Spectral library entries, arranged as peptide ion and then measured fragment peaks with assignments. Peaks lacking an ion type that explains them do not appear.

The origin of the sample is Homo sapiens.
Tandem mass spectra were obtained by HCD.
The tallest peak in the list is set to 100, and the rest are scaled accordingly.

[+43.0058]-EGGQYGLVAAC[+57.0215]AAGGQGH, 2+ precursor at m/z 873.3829
186.09 5 internal GQ
213.10 10 y2
230.08 8 b2
243.11 23 internal GGQ
269.09 7 b3-H2O
287.10 13 b3
334.17 3 internal YGL
341.16 4 y3
397.14 9 b4-H2O
398.18 9 y4
406.17 4 internal GGQY
415.16 32 b4
455.20 35 y5
526.24 20 y6
560.21 9 b5-H2O
561.19 5 b5-NH3
578.22 32 b5
597.27 19 y7
617.23 5 b6-H2O
618.22 6 b6-NH3
635.24 50 b6
720.33 4 a7
740.27 5 y8-NH3
748.32 23 b7
757.30 31 y8
828.34 46 y9
847.39 12 b8
864.38 4 precursor-H2O^2
899.38 100 y10
918.43 4 b9
998.44 63 y11
1111.53 12 y12
1168.55 50 y13
1331.61 24 y14
ID confidence: high

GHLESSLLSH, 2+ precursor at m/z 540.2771
110.07 34 imm(H)
156.08 49 y1
167.09 22 a2
195.09 100 b2
225.10 25 y2-H2O
243.11 42 y2
251.15 3 internal HL
270.14 4 internal SSL-H2O
288.15 5 internal SSL
290.16 8 b3-H2O
308.17 28 b3
356.19 5 y3
511.76 5 y9^2
643.34 7 y6
724.37 7 b7
772.38 7 y7
885.47 17 y8
ID confidence: high

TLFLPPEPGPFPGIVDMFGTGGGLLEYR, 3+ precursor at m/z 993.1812
120.08 68 imm(F)
136.08 35 imm(Y)
155.08 16 internal PG
175.12 29 y1
187.15 26 a2
215.14 65 b2
261.16 7 internal LF
324.16 41 internal PPE
338.19 52 y2
362.21 93 b3
447.30 9 a4
467.23 23 y3
475.29 22 b4
482.27 48 internal PGIVD
483.26 10 y9^2
580.31 27 y4
750.42 19 y6
798.45 33 b7
807.45 33 y7
864.47 61 y8
891.46 8 y17^2
965.52 37 y9
1004.53 20 y10-H2O
1022.54 100 y10
1082.04 8 y21-NH3^2
1090.57 21 y21^2
1169.62 53 y11
1196.65 28 b11
1203.63 54 y23^2
1243.14 8 y24-H2O^2
1243.63 20 y24-NH3^2
1252.15 41 y24^2
1300.66 16 y12
1415.69 18 y13
ID confidence: high

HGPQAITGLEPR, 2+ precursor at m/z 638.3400
110.07 61 imm(H)
127.09 3 internal GP-CO
155.08 4 internal GP
158.09 2 y1-NH3
167.09 14 a2
175.12 9 y1
195.09 75 b2
226.12 11 internal PQ
254.16 2 y2-H2O
255.15 16 y2-NH3
272.17 100 y2
274.13 6 b3-H2O
283.14 6 internal GPQ
297.15 8 internal PQA
354.18 13 internal GPQA
392.20 1 a4
401.21 6 y3
410.24 3 internal PQAI
420.20 8 b4
463.24 3 a5
474.21 1 b5-NH3
483.77 2 y9-H2O^2
491.24 11 b5
514.30 2 y4
532.79 4 y10-NH3^2
541.30 15 y10^2
569.82 6 y11^2
571.32 21 y5
576.32 4 a6
604.32 12 b6
629.34 28 precursor-H2O^2
672.37 50 y6
687.36 1 b7-H2O
705.37 3 b7
762.38 2 b8
785.45 32 y7
856.49 39 y8
875.48 7 b9
976.52 4 a10
984.55 17 y9
986.51 4 b10-H2O
1004.52 33 b10
1081.60 92 y10
1138.62 85 y11
ID confidence: fairly high